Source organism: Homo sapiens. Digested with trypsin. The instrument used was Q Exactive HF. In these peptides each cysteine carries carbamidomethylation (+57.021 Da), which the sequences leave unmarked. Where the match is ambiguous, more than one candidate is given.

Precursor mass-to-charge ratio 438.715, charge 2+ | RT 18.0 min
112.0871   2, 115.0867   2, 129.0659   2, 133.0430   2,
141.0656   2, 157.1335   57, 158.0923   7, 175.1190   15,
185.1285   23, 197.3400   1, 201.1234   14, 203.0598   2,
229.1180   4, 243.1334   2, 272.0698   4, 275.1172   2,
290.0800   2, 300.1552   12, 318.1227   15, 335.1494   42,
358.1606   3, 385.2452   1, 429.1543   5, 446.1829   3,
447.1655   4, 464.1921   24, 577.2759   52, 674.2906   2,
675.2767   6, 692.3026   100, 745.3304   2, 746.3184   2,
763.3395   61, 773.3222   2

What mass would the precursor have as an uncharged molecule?
875.415 Da, which is the difference m/z − 1.00728 multiplied by 2.

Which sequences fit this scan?
LADIECR
How sure: 99%

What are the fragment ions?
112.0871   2 [imm R-NH3], 115.0867   2 [n/a], 129.0659   2 [n/a], 133.0430   2 [imm C(cam)],
141.0656   2 [n/a], 157.1335   57 [a2], 158.0923   7 [y1-NH3], 175.1190   15 [y1],
185.1285   23 [b2], 197.3400   1 [n/a], 201.1234   14 [internal DI-CO], 203.0598   2 [n/a],
229.1180   4 [internal DI], 243.1334   2 [internal IE], 272.0698   4 [internal EC-H2O], 275.1172   2 [n/a],
290.0800   2 [internal EC], 300.1552   12 [b3], 318.1227   15 [y2-NH3], 335.1494   42 [y2],
358.1606   3 [internal DIE], 385.2452   1 [n/a], 429.1543   5 [n/a], 446.1829   3 [y3-H2O],
447.1655   4 [y3-NH3], 464.1921   24 [y3], 577.2759   52 [y4], 674.2906   2 [y5-H2O],
675.2767   6 [y5-NH3], 692.3026   100 [y5], 745.3304   2 [y6-H2O], 746.3184   2 [y6-NH3],
763.3395   61 [y6], 773.3222   2 [n/a]

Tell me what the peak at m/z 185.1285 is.
That's b2 at m/z 185.1285, in other words the first 2 residues (LA), charge 1+.

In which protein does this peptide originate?
Mucin-5B (MUC5B, Q9HC84), residues 1375 to 1381.